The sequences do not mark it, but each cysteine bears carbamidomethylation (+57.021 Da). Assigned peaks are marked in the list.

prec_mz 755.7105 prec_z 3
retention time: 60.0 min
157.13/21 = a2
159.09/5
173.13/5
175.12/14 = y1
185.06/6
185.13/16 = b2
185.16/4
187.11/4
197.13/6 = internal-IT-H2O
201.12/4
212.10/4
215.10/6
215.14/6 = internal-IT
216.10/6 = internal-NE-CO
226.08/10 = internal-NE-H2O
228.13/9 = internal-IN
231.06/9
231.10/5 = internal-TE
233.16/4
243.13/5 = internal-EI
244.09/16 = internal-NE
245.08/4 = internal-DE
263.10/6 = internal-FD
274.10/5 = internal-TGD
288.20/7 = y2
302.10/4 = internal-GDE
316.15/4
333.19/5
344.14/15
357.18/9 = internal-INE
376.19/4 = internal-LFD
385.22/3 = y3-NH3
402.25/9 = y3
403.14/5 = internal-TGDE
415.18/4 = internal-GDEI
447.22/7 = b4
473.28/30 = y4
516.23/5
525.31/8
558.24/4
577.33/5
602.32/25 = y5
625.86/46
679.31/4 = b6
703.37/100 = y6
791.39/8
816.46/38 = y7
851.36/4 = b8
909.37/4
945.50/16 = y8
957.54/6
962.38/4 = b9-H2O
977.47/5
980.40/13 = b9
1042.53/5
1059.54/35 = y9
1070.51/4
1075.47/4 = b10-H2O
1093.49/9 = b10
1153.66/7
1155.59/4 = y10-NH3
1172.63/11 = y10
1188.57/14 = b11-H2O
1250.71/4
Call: ALFDMTGDEIINEITEANLR, probability 99%
Chemical formula: C97H157N25O35S
Theoretical neutral mass: 2264.0995 Da
Precursor error: +4.5 ppm
Intensity explained: 73%
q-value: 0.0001
Organism: Acetivibrio thermocellus
Order not shown by the fragments: A1-L2, F3-D4, M5-T6, G7-D8

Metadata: Conditions of this sample: organism: SEM1b microbial consortium (Ruminiclostridium thermocellum, Coprothermobacter proteolyticus, Methanothermobacter thermautotrophicus and others); material: cells from culture; medium: spruce cellulose medium; time: 18 h. Digestion enzyme: trypsin. Setup: Q Exactive, HCD.